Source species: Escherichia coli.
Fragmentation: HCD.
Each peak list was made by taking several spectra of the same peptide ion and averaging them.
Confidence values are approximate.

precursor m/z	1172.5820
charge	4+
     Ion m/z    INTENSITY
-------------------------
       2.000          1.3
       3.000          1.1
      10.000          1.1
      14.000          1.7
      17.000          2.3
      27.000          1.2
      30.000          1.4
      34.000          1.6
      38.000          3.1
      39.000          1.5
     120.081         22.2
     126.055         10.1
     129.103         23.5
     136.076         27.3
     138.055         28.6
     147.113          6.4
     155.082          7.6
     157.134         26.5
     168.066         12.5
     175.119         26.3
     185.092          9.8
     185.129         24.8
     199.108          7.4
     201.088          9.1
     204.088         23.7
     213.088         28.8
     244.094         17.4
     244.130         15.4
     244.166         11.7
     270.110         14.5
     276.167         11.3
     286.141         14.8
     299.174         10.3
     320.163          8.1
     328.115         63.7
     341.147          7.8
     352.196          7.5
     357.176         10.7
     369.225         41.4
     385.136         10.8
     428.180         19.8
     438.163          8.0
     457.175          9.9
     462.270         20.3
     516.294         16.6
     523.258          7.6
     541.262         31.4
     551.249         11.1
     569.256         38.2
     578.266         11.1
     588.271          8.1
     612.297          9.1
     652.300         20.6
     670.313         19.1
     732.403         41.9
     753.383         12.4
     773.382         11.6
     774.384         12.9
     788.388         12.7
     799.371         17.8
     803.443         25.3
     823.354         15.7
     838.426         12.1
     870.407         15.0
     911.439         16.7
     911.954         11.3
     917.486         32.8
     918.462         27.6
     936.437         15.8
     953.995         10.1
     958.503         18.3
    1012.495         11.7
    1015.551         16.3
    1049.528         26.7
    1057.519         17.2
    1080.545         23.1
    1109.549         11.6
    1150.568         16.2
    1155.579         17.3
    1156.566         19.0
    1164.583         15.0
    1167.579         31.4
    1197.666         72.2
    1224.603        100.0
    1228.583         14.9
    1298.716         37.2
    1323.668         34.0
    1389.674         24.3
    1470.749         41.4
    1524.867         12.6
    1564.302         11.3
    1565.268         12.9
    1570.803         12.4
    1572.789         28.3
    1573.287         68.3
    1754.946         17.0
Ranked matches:
1. IAPDDGALTFAAESALPGSPTHISTDHLGQFVFVGSYNAGNVSVTR (90%)
Peak identities:
m/z 175.12: y1
m/z 276.17: y2
m/z 462.27: y4
m/z 732.40: y7
m/z 803.44: y8
m/z 917.49: y9
m/z 1080.55: y10
m/z 1167.58: y11
m/z 1224.60: y12
m/z 1323.67: y13
m/z 1470.75: y14
m/z 1572.79: y30 2+
m/z 185.13: b2
m/z 569.26: b6
m/z 753.38: b8
m/z 1150.57: y11-NH3
m/z 551.25: b6-H2O
m/z 157.13: a2
m/z 541.26: a6
m/z 244.09: int DGA
m/z 244.13: int VGS
m/z 286.14: int SPT
m/z 299.17: int LGQ
m/z 320.16: int TFA
m/z 328.12: int PDD
m/z 352.20: int THI
m/z 357.18: int DGAL
m/z 385.14: int PDDG
m/z 120.08: imm F
m/z 136.08: imm Y
m/z 1573.29: y30 2+ isotope